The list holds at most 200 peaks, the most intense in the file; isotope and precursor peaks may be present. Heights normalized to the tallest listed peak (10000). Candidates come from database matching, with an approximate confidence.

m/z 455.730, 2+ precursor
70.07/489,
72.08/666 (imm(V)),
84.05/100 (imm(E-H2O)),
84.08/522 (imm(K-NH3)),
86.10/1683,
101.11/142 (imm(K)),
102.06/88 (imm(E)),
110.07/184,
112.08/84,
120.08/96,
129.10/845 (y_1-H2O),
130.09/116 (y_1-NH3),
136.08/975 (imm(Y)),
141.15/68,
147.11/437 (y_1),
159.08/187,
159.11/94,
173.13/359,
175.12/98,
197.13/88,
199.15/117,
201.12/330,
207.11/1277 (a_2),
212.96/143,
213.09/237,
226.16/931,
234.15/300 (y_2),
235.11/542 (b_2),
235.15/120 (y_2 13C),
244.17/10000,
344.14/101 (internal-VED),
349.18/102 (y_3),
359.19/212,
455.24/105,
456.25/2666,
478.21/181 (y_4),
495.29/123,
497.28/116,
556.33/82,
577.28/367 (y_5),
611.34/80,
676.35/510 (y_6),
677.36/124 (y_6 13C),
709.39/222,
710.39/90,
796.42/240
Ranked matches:
  AYVVEDSK | 99%
Modifications: none; Monoisotopic mass: 909.4444 Da; From protein: Trafficking protein particle complex subunit 8 (TRAPPC8, A0A3Q1N5L8); Position in protein: 1246-1253; Organism: Bos taurus; Residues the ladder does not order: A1-Y2

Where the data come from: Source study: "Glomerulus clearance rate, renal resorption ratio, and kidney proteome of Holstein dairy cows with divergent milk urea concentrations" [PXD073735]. Taxon: Bos taurus. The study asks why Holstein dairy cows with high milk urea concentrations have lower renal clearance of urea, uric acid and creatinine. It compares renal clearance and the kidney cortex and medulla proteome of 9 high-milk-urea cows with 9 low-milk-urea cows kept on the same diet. Recorded for this sample: strain: German Holstein; material: kidney cortex and medulla; medium: total mixed ration, 15% crude protein. Proteins were subjected to digestion with trypsin. Instrument | Q Exactive HF.